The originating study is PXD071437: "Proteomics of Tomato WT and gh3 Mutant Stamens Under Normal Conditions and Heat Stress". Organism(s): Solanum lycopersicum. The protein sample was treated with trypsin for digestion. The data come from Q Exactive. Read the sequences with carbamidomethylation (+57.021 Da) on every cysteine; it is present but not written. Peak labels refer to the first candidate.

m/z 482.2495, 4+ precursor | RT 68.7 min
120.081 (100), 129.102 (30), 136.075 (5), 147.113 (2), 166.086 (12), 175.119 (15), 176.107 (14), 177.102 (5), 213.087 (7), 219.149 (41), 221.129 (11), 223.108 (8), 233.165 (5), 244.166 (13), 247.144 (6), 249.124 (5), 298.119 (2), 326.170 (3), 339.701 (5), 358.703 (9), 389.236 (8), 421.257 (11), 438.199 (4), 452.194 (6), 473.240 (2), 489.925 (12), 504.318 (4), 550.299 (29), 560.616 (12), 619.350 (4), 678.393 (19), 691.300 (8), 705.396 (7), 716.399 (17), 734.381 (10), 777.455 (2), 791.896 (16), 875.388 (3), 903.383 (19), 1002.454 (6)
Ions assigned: 175.119 [y1 +R] | 421.257 [y3 +FV] | 550.299 [y4 +E] | 678.393 [y5 +K] | 339.701 [y5^2+] | 777.455 [y6 +V] | 389.236 [y6^2+] | 734.381 [y11^2+] | 489.925 [y11^3+] | 791.896 [y12^2+ +D] | 560.616 [y13^3+ +P] | 247.144 [b2 +FV] | 219.149 [a2] | 213.087 [internal-PD] | 120.081 [immonium F]
Suggested sequence: FVPDERFEEVKEFVR, secure, 99%
Modified residues: none; Molecular formula: C89H132N22O26; Share of listed intensity explained: 59%; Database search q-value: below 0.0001; Protein: Alpha-1,4 glucan phosphorylase (PHO1a, A0A3Q7G8G0); Position in protein: 862-876; Measured neutral mass: 1924.969 Da